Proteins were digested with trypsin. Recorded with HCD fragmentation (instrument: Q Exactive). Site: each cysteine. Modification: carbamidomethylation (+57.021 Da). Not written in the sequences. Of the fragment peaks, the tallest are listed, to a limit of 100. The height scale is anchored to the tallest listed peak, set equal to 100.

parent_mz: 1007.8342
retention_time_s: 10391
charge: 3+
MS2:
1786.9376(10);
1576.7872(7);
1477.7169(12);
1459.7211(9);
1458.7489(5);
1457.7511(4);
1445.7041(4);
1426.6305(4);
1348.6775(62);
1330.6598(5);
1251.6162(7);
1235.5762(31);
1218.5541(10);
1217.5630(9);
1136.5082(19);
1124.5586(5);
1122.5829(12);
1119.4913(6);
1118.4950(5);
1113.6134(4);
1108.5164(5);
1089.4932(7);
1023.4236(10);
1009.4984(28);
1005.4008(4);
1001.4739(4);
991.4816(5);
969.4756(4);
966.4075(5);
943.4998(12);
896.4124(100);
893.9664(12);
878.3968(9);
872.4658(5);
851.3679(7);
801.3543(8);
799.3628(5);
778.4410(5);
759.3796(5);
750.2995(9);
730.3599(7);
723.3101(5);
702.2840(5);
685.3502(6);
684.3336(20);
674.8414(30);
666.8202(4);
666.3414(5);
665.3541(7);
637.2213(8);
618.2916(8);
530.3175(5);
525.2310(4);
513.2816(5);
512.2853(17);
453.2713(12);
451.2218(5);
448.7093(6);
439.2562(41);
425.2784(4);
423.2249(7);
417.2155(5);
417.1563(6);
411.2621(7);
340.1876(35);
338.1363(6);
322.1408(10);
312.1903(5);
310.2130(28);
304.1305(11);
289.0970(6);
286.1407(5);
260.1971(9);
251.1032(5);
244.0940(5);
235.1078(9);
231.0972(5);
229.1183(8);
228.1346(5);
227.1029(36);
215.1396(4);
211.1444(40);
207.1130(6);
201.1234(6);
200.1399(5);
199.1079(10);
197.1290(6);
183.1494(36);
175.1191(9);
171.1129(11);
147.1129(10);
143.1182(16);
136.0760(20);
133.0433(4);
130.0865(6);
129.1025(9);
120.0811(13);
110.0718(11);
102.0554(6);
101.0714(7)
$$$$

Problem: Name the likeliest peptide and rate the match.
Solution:
* YASICQQN(+0.98)GIVPIVEPEILPDGDHDLK, high, 85%
* YASICQQN(+0.98)GLVPIVEPEILPDGDHDLK, very low, 10%

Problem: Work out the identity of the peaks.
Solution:
147.1129	y1
260.1971	y2
512.2853	y4
684.3336	y6
799.3628	y7
896.4124	y8
448.7093	y8²⁺
1009.4984	y9
1122.5829	y10
1251.6162	y11
1348.6775	y12
674.8414	y12²⁺
1477.7169	y13
1576.7872	y14
1786.9376	y16
893.9664	y16²⁺
943.4998	y17²⁺
235.1078	b2
322.1408	b3
723.3101	b6
851.3679	b7
966.4075	b8
1023.4236	b9
1136.5082	b10
1235.5762	b11
1445.7041	b13
129.1025	y1-H2O
130.0865	y1-NH3
878.3968	y8-H2O
991.4816	y9-H2O
1330.6598	y12-H2O
1459.7211	y13-H2O
730.3599	y13-H2O²⁺
304.1305	b3-H2O
417.2155	b4-H2O
1005.4008	b9-H2O
1118.4950	b10-H2O
1119.4913	b10-NH3
1217.5630	b11-H2O
1218.5541	b11-NH3
207.1130	a2
1108.5164	a10
143.1182	int. GI-CO
171.1129	int. GI
183.1494	int. PI-CO
197.1290	int. VP
199.1079	int. EP-CO
201.1234	int. SI
211.1444	int. PI
227.1029	int. EP
229.1183	int. VE
244.0940	int. QN(+0.98)
286.1407	int. N(+0.98)GI
289.0970	int. CQ
310.2130	int. IVP
340.1876	int. PEI
417.1563	int. CQQ
439.2562	int. PIVE
453.2713	int. PEIL
637.2213	int. PDGDHD
665.3541	int. PIVEPE
101.0714	imm. Q
102.0554	imm. E
110.0718	imm. H
133.0433	imm. C(cam)
136.0760	imm. Y

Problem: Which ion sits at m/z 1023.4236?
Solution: m/z 1023.4236 is b9: the first 9 residues (YASICQQNG), charge 1+.